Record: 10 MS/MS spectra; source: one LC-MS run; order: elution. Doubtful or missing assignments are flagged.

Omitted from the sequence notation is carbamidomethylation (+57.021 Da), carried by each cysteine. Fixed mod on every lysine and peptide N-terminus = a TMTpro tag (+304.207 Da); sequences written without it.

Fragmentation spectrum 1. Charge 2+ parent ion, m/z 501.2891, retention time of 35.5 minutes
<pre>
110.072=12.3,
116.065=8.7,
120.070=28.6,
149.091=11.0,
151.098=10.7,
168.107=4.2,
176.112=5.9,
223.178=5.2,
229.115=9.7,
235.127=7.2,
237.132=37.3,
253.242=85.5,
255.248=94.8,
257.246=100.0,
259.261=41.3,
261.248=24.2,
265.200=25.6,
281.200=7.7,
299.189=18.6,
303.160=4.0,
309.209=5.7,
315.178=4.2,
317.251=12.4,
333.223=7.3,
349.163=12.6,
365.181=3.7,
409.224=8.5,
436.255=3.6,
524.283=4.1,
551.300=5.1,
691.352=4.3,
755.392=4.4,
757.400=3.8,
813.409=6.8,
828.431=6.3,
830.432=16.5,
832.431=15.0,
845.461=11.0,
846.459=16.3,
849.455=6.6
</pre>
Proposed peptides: not identified

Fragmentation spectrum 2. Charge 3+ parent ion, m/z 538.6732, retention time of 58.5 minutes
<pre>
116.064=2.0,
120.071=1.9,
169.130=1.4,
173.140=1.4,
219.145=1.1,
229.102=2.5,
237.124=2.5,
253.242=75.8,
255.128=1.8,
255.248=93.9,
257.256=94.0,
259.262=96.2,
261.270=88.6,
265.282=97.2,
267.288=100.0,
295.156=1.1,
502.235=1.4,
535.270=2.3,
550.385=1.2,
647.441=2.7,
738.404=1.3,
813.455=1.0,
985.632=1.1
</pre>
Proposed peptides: unknown

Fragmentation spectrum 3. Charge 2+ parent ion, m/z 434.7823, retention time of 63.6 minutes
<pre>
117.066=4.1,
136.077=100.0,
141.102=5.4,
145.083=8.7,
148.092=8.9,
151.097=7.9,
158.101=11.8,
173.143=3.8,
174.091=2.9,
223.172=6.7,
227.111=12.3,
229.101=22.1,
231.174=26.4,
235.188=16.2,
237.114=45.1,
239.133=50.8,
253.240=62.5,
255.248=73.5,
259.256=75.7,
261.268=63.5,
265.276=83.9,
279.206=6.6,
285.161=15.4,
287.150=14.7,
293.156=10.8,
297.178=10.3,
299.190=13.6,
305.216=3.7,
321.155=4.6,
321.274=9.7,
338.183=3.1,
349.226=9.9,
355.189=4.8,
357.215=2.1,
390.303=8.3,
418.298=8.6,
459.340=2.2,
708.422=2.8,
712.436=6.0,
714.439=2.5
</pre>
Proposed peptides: unidentified

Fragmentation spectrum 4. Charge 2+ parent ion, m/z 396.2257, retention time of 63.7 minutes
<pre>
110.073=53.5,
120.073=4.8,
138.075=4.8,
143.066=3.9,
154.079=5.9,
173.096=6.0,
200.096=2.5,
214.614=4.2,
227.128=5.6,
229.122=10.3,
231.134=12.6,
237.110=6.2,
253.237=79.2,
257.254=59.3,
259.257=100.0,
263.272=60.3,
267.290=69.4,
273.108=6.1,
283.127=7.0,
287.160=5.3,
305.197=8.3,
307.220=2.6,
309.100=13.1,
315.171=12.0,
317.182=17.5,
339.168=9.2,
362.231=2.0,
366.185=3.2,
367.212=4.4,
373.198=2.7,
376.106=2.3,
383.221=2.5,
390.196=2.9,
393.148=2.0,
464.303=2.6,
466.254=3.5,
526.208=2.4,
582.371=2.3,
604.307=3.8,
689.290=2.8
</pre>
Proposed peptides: none found

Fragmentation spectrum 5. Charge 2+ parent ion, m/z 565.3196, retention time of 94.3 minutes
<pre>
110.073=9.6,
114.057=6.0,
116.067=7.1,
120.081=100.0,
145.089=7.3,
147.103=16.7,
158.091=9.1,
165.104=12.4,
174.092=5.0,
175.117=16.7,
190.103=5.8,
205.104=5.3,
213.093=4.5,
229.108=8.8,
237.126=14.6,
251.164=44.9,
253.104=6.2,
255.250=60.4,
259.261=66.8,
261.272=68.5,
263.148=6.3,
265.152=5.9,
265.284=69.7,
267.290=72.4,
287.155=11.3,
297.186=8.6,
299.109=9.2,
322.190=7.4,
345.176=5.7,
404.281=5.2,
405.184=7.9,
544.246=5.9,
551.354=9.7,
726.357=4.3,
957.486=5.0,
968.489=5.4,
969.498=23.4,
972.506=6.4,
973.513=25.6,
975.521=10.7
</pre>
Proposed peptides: not identified

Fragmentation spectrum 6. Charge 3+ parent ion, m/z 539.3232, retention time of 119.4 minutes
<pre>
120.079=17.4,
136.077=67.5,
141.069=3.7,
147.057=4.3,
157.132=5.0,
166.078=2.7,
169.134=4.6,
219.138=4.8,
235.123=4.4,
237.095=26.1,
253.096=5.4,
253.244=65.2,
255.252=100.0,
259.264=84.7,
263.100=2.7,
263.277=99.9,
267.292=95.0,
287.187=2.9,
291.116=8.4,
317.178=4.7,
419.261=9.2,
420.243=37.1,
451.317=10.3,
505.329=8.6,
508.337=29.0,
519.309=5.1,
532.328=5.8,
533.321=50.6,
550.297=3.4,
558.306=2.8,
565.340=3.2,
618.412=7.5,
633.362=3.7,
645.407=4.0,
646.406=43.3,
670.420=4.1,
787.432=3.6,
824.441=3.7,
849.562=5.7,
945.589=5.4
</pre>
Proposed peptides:
1) DLILADYGK (0.55)
What each peak is: {"y1": 451.317, "y2": 508.337, "b1": 420.243, "b2": 533.321, "b3": 646.406, "a2": 505.329, "a3": 618.412, "immonium Y": 136.077}

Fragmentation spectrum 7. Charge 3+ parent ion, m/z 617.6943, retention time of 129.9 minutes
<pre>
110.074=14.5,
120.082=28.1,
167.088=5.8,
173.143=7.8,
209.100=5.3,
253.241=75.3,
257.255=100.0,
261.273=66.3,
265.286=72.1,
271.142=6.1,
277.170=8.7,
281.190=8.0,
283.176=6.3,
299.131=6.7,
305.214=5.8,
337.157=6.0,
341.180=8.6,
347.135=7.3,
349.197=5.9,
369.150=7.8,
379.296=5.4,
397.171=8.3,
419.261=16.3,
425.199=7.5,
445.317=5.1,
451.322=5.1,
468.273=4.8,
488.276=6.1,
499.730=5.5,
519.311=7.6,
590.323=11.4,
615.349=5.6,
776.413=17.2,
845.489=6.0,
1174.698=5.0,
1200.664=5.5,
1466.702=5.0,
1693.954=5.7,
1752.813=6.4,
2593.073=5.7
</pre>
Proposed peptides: unassigned

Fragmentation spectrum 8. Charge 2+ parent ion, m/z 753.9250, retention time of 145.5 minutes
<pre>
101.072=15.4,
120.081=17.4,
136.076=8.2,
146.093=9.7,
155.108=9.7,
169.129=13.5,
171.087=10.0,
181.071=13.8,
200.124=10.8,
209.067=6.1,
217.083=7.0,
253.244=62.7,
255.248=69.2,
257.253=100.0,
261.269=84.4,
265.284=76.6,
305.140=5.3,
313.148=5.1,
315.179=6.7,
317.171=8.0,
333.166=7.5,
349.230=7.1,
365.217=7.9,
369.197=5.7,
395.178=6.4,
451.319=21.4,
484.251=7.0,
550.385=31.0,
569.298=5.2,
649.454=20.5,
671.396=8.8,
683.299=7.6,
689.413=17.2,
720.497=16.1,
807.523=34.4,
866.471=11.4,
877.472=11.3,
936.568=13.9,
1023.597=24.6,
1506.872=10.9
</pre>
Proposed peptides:
1) M(ox)TM(ox)SAVVK (0.80)
What each peak is: {"y1": 451.319, "y2": 550.385, "y3": 649.454, "y4": 720.497, "y5": 807.523}

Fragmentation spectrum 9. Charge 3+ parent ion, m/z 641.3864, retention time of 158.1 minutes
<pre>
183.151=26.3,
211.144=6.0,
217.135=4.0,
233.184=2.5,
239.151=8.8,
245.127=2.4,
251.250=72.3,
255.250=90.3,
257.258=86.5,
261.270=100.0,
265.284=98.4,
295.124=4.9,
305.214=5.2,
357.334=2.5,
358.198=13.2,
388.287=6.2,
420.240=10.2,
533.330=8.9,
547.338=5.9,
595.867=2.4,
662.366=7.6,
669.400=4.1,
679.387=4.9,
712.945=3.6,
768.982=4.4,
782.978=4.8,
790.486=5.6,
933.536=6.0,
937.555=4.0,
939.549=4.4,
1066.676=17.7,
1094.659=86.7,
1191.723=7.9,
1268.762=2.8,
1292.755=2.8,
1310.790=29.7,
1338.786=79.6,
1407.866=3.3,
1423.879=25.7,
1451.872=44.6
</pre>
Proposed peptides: unknown

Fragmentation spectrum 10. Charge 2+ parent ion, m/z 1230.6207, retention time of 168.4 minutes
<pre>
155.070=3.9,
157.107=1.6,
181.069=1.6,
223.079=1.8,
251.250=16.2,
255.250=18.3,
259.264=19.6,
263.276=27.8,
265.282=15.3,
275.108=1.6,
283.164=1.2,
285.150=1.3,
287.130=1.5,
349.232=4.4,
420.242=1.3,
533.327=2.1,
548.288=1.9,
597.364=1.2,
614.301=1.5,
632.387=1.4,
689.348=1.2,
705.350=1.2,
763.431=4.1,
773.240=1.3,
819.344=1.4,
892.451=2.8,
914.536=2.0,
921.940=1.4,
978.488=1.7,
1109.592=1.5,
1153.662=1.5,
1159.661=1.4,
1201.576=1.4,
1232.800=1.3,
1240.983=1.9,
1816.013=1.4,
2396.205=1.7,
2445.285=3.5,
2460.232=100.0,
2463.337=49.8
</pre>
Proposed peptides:
1) DIVMPTYDLTDSVLETMGR (0.75)
What each peak is: {"y8": 892.451, "b1": 420.242, "b2": 533.327, "b3": 632.387, "b4": 763.431, "y1-H2O": 157.107, "prec": 2460.232}

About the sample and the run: Source species: Cricetulus griseus. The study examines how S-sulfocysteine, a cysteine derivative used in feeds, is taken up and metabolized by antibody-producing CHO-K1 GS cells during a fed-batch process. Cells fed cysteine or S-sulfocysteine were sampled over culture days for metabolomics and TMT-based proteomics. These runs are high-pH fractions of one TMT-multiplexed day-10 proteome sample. Sample details: run type: fraction series; strain: CHO-K1 GS; material: cells; extract: tryptic peptides, high pH reversed-phase fraction; fraction: fraction 3. The protease here was trypsin. Note that the instrument was timsTOF Pro.